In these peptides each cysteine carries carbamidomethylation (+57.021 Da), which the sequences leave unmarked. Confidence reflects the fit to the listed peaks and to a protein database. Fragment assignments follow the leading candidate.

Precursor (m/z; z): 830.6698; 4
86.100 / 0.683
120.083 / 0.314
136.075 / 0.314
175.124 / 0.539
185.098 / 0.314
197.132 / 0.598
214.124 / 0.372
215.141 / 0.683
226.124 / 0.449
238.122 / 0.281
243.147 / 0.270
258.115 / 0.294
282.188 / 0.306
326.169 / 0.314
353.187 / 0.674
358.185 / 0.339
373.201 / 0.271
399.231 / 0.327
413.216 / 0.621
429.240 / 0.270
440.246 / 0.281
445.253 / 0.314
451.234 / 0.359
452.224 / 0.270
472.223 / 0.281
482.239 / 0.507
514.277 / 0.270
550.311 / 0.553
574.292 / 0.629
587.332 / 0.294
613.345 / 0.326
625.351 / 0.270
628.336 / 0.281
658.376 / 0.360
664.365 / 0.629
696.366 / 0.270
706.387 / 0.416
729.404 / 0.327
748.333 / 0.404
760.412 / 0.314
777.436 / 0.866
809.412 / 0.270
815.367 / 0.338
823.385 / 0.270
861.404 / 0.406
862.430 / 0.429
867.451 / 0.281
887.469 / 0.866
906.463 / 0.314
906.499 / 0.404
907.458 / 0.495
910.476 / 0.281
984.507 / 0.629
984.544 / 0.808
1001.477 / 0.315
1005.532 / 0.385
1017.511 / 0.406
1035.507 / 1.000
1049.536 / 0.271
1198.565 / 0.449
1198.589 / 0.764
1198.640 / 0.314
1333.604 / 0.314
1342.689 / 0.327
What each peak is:
451.234  y(3) +FER
777.436  y(6) +LNV
906.463  y(7) +E
1035.507  y(8) +E
1198.565  y(9) +Y
1005.532  y(16) 2+
815.367  b(7)
760.412  y(6)-NH3
1017.511  y(8)-H2O
353.187  b(3)-H2O
1198.589  b(21)-H2O 2+
215.141  a(2)
120.083  imm(F)
136.075  imm(Y)
Peptide call: ELQEIDSGISTHLQELTNIYEELNVFER (fairly high)
Mods: none | Molecular formula: C145H227N37O52 | Theoretical neutral mass: 3318.6256 Da | Precursor error: +7.4 ppm | Explained intensity: 27% | Bonds covered: 7 of 27 | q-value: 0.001 | From protein: Nesprin-2 (SYNE2, Q8WXH0) | Residues: 2883-2910 | Measured neutral mass: 3318.650 Da | Residues whose order the peaks leave open: E1-S7, G8-H12, L13-I19, L23-V25, F26-R28

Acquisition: organism=Homo sapiens. Experimental condition: strain: 585A1 induced pluripotent stem cell line; material: cells. The proteins had been digested by trypsin. What were the spectra measured on? TripleTOF 5600.